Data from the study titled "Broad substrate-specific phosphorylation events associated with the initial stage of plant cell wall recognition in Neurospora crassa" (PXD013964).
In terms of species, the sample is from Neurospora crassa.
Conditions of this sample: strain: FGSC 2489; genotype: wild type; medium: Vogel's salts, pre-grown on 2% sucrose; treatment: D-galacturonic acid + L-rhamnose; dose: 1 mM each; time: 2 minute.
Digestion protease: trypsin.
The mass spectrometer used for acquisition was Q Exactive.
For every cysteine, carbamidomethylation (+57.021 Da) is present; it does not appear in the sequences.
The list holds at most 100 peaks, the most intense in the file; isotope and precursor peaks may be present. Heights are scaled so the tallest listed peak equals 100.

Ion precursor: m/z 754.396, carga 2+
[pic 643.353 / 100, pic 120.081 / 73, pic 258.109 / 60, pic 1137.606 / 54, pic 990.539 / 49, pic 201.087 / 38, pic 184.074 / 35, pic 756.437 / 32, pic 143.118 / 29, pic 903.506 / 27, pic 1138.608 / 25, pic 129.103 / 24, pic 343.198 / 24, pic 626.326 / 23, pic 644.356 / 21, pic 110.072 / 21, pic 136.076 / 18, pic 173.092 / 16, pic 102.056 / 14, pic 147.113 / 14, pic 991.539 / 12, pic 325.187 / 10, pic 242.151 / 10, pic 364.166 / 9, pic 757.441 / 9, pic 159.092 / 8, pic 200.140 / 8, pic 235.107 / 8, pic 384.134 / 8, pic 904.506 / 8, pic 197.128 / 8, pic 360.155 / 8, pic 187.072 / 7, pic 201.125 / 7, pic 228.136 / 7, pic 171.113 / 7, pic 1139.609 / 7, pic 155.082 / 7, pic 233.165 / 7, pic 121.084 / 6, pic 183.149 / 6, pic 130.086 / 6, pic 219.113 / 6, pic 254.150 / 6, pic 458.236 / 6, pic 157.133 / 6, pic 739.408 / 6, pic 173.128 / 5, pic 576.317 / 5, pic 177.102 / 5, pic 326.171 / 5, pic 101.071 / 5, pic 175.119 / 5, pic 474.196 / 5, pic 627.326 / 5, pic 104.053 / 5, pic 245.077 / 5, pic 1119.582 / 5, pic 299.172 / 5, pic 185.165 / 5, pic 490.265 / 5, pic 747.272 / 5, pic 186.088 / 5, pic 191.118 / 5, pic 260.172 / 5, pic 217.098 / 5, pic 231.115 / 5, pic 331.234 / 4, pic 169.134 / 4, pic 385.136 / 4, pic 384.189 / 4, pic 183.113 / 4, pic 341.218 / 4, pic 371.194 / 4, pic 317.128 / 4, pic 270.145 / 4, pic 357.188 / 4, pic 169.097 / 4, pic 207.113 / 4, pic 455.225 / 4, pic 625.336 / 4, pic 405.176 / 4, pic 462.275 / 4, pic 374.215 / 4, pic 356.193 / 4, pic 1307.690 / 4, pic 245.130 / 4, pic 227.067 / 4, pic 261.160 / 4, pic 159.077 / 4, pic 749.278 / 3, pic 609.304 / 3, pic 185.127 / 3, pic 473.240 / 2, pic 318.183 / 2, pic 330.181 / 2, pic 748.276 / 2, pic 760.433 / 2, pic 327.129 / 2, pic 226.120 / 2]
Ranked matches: {"AEGIFSFLPATNAR[Methyl]": "55%"}
Measured neutral mass: 1506.777 Da
Marked peaks: 643.353 y6, 120.081 Imm-F, 258.109 b3, 1137.606 y10, 990.539 y9, 201.087 b2, 756.437 y7, 143.118 int GI-CO, 903.506 y8, 1138.608 y10 13C, 343.198 a4, 626.326 y6-NH3, 644.356 y6 13C, 173.092 a2, 102.056 Imm-E, 991.539 y9 13C, 757.441 y7 13C, 235.107 int FS, 904.506 y8 13C, 187.072 int EG, 171.113 int GI, 1139.609 y10 13C2, 233.165 int IF-CO, 121.084 Imm-F 13C, 458.236 y4-NH3, 739.408 y7-NH3, 627.326 y6-NH3 13C, 186.088 int NA, 260.172 y2, 217.098 int FS-H2O, 384.189 int PATN, 371.194 b4, 270.145 int PAT, 357.188 y3-NH3, 169.097 int PA, 207.113 int FS-CO, 455.225 int PATNA, 625.336 y6-H2O, 374.215 y3, 261.160 int IF, 159.077 int EG-CO, 318.183 int GIF